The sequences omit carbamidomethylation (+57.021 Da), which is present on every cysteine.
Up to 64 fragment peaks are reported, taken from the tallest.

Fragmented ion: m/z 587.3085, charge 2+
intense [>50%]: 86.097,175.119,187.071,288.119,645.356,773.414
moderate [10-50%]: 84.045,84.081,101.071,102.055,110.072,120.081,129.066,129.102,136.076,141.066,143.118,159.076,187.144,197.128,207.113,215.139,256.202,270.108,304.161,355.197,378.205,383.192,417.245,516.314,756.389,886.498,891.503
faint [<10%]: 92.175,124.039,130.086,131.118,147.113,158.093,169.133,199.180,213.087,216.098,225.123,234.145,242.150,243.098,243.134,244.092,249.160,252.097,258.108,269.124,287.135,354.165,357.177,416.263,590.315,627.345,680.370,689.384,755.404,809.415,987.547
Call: GETLQEVIER (99%)
Monoisotopic mass: 1172.6037 Da; Intensity explained: 70%; Bonds covered: 8 of 9; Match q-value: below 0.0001; Protein: Periplasmic protein involved in polysaccharide export (VSAL_I0277, B6EPI2); Protein positions: 647-656; Observed mass: 1172.602 Da; Order not fixed by the main ion series: G1-E2
Identified fragments:
84.045	immonium E-H2O
86.097	immonium L/I
101.071	immonium Q
102.055	immonium E
158.093	y1-NH3
159.076	a2
175.119	y1
187.071	b2
187.144	int(TL-CO)
197.128	int(TL-H2O)
215.139	int(TL)
225.123	int(IE-H2O)
242.150	int(LQ)
243.134	int(IE)
258.108	int(QE)
270.108	b3-H2O
287.135	y2-NH3
288.119	b3
304.161	y2
357.177	int(QEV)
378.205	y6-H2O^2
383.192	b4-H2O
417.245	y3
516.314	y4
627.345	y5-H2O
645.356	y5
755.404	y6-H2O
756.389	y6-NH3
773.414	y6
886.498	y7
987.547	y8
Further peaks fit a co-eluting peptide: GASFETYAGIR, 2+, precursor 586.29. Ions: b2 129.066, b3 216.098, y4 416.263, y6 680.370, y7 809.415

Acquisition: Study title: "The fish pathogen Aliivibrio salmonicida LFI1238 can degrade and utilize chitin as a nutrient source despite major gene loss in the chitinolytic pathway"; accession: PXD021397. This one is from Aliivibrio salmonicida LFI1238. Sample details: strain: LFI1238; medium: minimal medium with 1% beta-chitin as sole carbon source; time: mid-exponential phase. Enzyme used for proteolysis: trypsin. Spectra from Q Exactive, fragmentation method HCD.